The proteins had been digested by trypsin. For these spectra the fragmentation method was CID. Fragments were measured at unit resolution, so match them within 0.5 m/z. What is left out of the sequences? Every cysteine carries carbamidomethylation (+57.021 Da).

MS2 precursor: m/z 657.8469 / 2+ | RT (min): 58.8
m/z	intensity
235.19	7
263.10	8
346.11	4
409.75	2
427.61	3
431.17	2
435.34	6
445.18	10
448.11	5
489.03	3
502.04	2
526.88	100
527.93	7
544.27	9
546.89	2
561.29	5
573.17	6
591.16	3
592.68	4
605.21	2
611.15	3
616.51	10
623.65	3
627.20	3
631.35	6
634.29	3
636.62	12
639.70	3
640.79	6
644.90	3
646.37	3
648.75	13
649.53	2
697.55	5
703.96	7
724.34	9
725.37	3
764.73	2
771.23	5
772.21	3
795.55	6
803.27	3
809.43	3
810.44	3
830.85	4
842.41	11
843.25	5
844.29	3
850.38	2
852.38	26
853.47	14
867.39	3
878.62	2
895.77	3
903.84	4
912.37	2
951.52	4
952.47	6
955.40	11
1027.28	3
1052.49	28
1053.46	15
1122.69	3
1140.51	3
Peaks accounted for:
526.88,y(9)++
1052.49,y(9)
852.38,y(7)
1053.46,y(9) isotope
853.47,y(7) isotope
648.75,precursor-H2O++
445.18,b(4)-H2O
724.34,y(5)
544.27,y(4)-NH3
263.10,b(2)
235.19,a(2)
561.29,y(4)
951.52,y(8)
346.11,b(3)-H2O
1140.51,b(10)
725.37,y(5) isotope
Ranked matches:
1. YVTVGAYCLLR - high
Formula: C60H95N15O16S; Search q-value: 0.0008; Neutral mass: 1313.679 Da